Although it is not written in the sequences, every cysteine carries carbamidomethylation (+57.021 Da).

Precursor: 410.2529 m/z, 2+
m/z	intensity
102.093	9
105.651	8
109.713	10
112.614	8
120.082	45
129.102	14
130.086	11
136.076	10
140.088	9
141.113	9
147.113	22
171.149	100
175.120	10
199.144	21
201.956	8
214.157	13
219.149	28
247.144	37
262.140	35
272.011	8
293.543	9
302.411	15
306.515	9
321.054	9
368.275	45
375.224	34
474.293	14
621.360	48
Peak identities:
| m/z | ion |
|---|---|
| 147.113 | y1 +K |
| 262.140 | y2 +D |
| 375.224 | y3 +I |
| 474.293 | y4 +V |
| 621.360 | y5 +F |
| 199.144 | b2 +VV |
| 129.102 | y1-H2O |
| 130.086 | y1-NH3 |
| 171.149 | a2 |
| 219.149 | internal-VF-CO |
| 247.144 | internal-VF |
| 120.082 | immonium F |
Leading candidate: VVFVIDK [almost certain]
Mods: none
Formula: C40H66N8O10
Theoretical neutral mass: 818.4902 Da
Precursor mass error: +1.3 ppm
Matched intensity: 68%
Backbone bonds with an ion: 5 of 6
Protein: Inter-alpha-trypsin inhibitor heavy chain H4 (ITIH4, Q14624)
Protein positions: 275-281
Species: Homo sapiens
Neutral mass: 818.491 Da
Peptide ends: one end was not made by the enzyme
Stretches of unproven order: none

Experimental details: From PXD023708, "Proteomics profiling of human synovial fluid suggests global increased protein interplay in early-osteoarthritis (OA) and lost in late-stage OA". The sample derives from Homo sapiens. Sample details: material: synovial fluid; clinical group: knee osteoarthritis. The proteins underwent trypsin digestion. Fragmentation by HCD; spectra measured on Q Exactive HF-X.